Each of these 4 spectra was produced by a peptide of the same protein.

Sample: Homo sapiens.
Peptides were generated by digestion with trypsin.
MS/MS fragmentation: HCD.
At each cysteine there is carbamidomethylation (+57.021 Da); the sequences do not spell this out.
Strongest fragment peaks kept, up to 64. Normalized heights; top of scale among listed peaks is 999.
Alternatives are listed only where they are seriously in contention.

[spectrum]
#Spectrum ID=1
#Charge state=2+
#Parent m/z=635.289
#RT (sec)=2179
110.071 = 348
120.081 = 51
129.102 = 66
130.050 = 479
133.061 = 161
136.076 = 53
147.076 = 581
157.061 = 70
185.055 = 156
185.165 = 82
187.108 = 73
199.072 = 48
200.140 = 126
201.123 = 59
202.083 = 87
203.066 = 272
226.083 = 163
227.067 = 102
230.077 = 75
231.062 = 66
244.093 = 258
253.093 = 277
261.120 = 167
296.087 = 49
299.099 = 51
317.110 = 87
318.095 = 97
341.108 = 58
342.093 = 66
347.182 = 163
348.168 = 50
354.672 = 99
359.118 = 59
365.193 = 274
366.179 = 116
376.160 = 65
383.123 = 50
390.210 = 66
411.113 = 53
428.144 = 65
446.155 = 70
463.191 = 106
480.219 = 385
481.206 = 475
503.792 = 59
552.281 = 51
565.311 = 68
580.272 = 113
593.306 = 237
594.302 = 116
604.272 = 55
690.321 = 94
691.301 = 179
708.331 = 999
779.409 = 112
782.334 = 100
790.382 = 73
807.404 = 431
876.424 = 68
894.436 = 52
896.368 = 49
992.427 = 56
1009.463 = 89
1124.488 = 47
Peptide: NLHDLDVSDNQ, confident
Marked peaks: 147.076 (y(1)), 261.120 (y(2)), 365.193 (b(3)), 480.219 (b(4)), 593.306 (b(5)), 708.331 (b(6)), 354.672 (b(6)^2), 807.404 (b(7)), 894.436 (b(8)), 1009.463 (b(9)), 130.050 (y(1)-NH3), 244.093 (y(2)-NH3), 359.118 (y(3)-NH3), 446.155 (y(4)-NH3), 347.182 (b(3)-H2O), 348.168 (b(3)-NH3), 463.191 (b(4)-NH3), 690.321 (b(6)-H2O), 691.301 (b(6)-NH3), 790.382 (b(7)-NH3), 876.424 (b(8)-H2O), 992.427 (b(9)-NH3), 200.140 (a(2)), 565.311 (a(5)), 779.409 (a(7)), 185.055 (int SD-H2O), 187.108 (int VS), 202.083 (int DN-CO), 203.066 (int SD), 230.077 (int DN), 253.093 (int HD), 299.099 (int SDN-H2O), 317.110 (int SDN), 366.179 (int LHD), 481.206 (int HDLD), 110.071 (imm. H)

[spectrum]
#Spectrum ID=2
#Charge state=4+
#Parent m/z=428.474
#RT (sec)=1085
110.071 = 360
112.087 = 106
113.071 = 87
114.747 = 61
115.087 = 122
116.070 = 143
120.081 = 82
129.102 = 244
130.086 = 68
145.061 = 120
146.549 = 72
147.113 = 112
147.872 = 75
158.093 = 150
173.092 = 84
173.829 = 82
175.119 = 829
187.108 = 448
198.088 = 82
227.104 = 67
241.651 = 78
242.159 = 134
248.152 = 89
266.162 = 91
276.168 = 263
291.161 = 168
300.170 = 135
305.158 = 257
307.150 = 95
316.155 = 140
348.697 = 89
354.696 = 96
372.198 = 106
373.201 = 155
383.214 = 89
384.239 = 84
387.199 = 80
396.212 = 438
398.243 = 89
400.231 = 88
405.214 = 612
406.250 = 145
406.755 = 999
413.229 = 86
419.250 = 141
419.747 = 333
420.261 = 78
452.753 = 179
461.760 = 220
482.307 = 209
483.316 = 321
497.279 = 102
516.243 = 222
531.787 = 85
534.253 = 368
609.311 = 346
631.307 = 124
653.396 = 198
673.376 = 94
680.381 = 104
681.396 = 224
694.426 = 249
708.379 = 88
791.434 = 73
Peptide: VRESHVTLASPEETR, confident
Marked peaks: 175.119 (y(1)), 276.168 (y(2)), 405.214 (y(3)), 534.253 (y(4)), 631.307 (y(5)), 316.155 (y(5)^2), 609.311 (b(5)), 305.158 (b(5)^2), 708.379 (b(6)), 354.696 (b(6)^2), 461.760 (b(8)^2), 497.279 (b(9)^2), 158.093 (y(1)-NH3), 387.199 (y(3)-H2O), 516.243 (y(4)-H2O), 307.150 (y(5)-H2O^2), 396.212 (b(7)-H2O^2), 452.753 (b(8)-H2O^2), 531.787 (b(10)-H2O^2), 680.381 (a(6)), 227.104 (int PE), 110.071 (imm. H), 112.087 (imm. R-NH3)

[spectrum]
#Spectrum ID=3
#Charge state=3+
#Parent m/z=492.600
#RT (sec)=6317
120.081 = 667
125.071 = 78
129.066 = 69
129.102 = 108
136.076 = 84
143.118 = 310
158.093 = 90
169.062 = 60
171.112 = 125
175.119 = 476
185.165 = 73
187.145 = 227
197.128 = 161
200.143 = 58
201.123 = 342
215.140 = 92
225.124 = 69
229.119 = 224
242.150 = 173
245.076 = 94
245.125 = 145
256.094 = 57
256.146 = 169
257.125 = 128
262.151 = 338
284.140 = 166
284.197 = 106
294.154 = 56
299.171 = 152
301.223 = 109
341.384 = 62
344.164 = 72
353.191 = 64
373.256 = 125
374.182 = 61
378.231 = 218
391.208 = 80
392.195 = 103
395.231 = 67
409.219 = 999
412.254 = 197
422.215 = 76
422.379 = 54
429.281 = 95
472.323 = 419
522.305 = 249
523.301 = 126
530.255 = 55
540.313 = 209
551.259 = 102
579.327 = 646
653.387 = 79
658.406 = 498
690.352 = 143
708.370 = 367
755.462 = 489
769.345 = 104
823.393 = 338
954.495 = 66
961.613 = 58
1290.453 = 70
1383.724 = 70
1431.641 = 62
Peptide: LGLQQLDEGLFSR, confident
Marked peaks: 175.119 (y(1)), 262.151 (y(2)), 409.219 (y(3)), 522.305 (y(4)), 579.327 (y(5)), 708.370 (y(6)), 823.393 (y(7)), 171.112 (b(2)), 284.197 (b(3)), 412.254 (b(4)), 540.313 (b(5)), 954.495 (b(9)), 158.093 (y(1)-NH3), 245.125 (y(2)-NH3), 391.208 (y(3)-H2O), 392.195 (y(3)-NH3), 690.352 (y(6)-H2O), 395.231 (b(4)-NH3), 143.118 (a(2)), 201.123 (int LD-CO), 229.119 (int LD), 242.150 (int LQ), 245.076 (int DE), 257.125 (int QQ), 299.171 (int GLQ), 120.081 (imm. F)

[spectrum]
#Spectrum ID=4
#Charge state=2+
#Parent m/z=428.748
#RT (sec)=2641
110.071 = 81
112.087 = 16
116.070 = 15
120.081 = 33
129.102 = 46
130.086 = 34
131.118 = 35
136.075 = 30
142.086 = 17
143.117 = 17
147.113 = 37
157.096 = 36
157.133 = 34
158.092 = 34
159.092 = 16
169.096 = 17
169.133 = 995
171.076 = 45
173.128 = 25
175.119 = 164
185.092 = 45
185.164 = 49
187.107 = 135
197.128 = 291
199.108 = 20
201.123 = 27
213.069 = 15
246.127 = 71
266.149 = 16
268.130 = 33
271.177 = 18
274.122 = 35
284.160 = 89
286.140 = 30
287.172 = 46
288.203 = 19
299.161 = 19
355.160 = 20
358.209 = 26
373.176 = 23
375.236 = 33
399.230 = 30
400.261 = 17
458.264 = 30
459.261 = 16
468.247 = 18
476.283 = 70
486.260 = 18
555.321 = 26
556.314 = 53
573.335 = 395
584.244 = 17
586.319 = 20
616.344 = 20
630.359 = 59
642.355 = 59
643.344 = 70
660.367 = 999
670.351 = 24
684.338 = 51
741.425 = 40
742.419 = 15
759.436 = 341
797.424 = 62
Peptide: PVSPTSLR, confident
Marked peaks: 175.119 (y(1)), 288.203 (y(2)), 375.236 (y(3)), 476.283 (y(4)), 573.335 (y(5)), 287.172 (y(5)^2), 660.367 (y(6)), 759.436 (y(7)), 197.128 (b(2)), 284.160 (b(3)), 158.092 (y(1)-NH3), 271.177 (y(2)-NH3), 358.209 (y(3)-NH3), 459.261 (y(4)-NH3), 555.321 (y(5)-H2O), 556.314 (y(5)-NH3), 642.355 (y(6)-H2O), 643.344 (y(6)-NH3), 741.425 (y(7)-H2O), 266.149 (b(3)-H2O), 169.133 (a(2)), 157.096 (int SP-CO), 169.096 (int VS-H2O), 173.128 (int SL-CO), 185.092 (int SP), 187.107 (int VS), 199.108 (int PT), 201.123 (int SL), 268.130 (int SPT-H2O), 286.140 (int SPT), 112.087 (imm. R-NH3)

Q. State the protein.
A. Vasorin (VASN, Q6EMK4).

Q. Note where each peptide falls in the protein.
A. LGLQQLDEGLFSR (202-214), NLHDLDVSDNQ (217-227), VRESHVTLASPEETR (313-327), PVSPTSLR (470-477).

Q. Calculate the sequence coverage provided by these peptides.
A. covered=47; length=673 residues; coverage=7%